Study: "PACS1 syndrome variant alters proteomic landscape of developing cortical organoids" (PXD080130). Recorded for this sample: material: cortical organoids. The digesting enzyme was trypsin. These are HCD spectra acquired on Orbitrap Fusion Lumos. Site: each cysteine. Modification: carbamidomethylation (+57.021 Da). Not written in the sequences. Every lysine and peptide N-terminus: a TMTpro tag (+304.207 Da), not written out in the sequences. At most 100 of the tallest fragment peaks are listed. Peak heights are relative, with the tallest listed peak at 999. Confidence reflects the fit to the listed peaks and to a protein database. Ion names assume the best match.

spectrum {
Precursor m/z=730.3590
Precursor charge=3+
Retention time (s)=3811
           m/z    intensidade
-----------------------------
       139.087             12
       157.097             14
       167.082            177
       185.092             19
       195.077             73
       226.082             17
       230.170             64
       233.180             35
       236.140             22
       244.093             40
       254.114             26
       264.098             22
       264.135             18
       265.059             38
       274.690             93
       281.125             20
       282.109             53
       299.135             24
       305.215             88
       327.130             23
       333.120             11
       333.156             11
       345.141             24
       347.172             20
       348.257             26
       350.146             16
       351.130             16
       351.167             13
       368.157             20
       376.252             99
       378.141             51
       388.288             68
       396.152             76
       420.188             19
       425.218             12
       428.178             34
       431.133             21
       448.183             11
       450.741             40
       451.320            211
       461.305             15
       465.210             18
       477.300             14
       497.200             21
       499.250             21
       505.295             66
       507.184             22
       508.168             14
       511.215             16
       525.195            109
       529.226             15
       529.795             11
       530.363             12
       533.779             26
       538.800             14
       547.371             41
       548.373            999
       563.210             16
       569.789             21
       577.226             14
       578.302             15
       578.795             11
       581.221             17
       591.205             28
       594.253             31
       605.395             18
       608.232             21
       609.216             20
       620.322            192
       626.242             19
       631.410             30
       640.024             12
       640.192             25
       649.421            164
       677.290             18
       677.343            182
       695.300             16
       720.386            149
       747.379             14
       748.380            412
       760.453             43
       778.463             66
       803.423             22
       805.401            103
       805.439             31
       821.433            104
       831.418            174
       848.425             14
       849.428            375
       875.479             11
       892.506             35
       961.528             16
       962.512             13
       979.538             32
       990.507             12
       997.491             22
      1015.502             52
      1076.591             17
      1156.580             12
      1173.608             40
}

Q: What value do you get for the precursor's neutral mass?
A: 2188.055 Da, which is the difference m/z − 1.00728 multiplied by 3.

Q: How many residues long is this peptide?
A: Peptide length = 15 residues.

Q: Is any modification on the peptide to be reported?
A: Yes, it carries phosphorylation on S8.

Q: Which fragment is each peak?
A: [(157.097, "PS-CO internal"), (167.082, "PS-H2O internal"), (185.092, "PS internal"), (226.082, "NE-H2O internal"), (244.093, "NE internal"), (265.059, "PS(+79.97) internal"), (274.690, "y2^2"), (281.125, "PSN-H2O internal"), (299.135, "PSN internal"), (305.215, "whole tag"), (327.130, "NET-H2O internal"), (345.141, "NET internal"), (348.257, "a1"), (376.252, "b1"), (428.178, "PSNE internal"), (451.320, "y1"), (477.300, "a2"), (505.295, "b2"), (529.226, "PSNET internal"), (529.795, "y7-H2O^2"), (530.363, "y2-H2O"), (538.800, "y7^2"), (548.373, "y2"), (620.322, "b3"), (631.410, "y3-H2O"), (649.421, "y3"), (677.343, "b4"), (720.386, "a5"), (748.380, "b5"), (760.453, "y4-H2O"), (778.463, "y4"), (821.433, "a6"), (831.418, "b6-H2O"), (849.428, "b6"), (875.479, "y5-NH3"), (892.506, "y5"), (961.528, "y6-H2O"), (962.512, "y6-NH3"), (979.538, "y6"), (1015.502, "b8-H3PO4"), (1076.591, "y7")]

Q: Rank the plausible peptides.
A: AEDGATPS(+79.97)PSNETPK (confidence 99%)

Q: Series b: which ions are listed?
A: b1, b2, b3, b4, b5 and b6.

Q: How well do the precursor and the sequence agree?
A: A theoretical m/z of 730.3588 puts the error at +0.3 ppm.